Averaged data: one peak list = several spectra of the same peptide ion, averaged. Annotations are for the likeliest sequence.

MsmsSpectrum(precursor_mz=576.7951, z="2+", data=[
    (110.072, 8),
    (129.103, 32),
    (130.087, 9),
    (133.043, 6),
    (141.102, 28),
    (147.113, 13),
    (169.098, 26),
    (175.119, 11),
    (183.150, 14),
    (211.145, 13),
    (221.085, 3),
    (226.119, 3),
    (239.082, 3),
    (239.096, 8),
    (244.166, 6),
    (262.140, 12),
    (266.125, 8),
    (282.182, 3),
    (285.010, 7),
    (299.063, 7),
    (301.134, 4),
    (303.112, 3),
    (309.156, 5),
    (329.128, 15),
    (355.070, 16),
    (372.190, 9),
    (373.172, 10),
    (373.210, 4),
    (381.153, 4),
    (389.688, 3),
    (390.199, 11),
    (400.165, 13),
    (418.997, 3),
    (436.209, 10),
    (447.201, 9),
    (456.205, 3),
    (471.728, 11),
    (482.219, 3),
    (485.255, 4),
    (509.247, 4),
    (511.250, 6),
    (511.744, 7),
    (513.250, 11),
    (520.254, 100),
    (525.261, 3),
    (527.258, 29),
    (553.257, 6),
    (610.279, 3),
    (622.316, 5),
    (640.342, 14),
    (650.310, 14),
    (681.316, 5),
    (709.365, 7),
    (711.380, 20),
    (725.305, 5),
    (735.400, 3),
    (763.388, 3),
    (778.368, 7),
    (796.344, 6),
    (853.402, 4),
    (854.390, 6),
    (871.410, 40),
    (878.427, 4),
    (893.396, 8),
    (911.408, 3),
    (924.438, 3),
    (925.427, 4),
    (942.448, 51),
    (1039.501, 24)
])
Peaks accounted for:
y1 147.11
y2 262.14
y3 390.20
y4 527.26
y5 640.34
y6 711.38
y7 871.41
y7++ 436.21
y8 942.45
y8++ 471.73
y9 1039.50
y9++ 520.25
b2 211.15
b3 282.18
b5 513.25
b7 763.39
y1-H2O 129.10
y1-NH3 130.09
y3-H2O 372.19
y3-NH3 373.17
y4-H2O 509.25
y7-H2O 853.40
y7-NH3 854.39
y8-H2O 924.44
y8-NH3 925.43
y9-H2O++ 511.25
y9-NH3++ 511.74
a2 183.15
a5 485.26
a7 735.40
internal-PA-CO 141.10
internal-PA 169.10
internal-HQ 266.13
internal-AC[Carbamidomethyl]A 303.11
internal-PAC[Carbamidomethyl] 329.13
internal-HQD 381.15
internal-PAC[Carbamidomethyl]A 400.17
internal-C[Carbamidomethyl]ALH 482.22
internal-PAC[Carbamidomethyl]ALH 650.31
immonium H 110.07
immonium C(cam) 133.04
Top hit: IPAC[Carbamidomethyl]ALHQDK, 0.99
Modifications: carbamidomethylation on C4
Theoretical neutral mass: 1151.5757 Da

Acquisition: Sample organism: Escherichia coli. How were the ions fragmented? By HCD.